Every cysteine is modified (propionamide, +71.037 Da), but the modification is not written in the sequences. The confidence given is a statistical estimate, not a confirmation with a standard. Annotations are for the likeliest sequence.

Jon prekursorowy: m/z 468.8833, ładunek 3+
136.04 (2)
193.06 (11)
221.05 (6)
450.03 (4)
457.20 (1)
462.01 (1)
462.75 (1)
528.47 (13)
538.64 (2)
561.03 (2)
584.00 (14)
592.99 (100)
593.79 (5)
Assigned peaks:
- y8(2+), 528.47
- y9(2+) +E, 592.99
- y10(3+) +Y, 450.03
- b2 +GY, 221.05
- y9-H2O(2+), 584.00
- a2, 193.06
- imm(Y), 136.04
Leading candidate: GYEDM(ox)EEFLKK
Probability: 60%
Runners-up: anything else - 40%
Observed mass: 1403.628 Da

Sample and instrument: Recorded for this sample: run type: fraction series; organism: Methanosaeta and Candidatus Velamenicoccus archaeovorus (enrichment culture); material: cells; medium: methanogenic medium with limonene as carbon source; fraction: gel slice 10. Enzyme: trypsin. Spectra were recorded on LTQ Orbitrap Velos using CID fragmentation. Expect fragment mass errors of up to 0.5 m/z.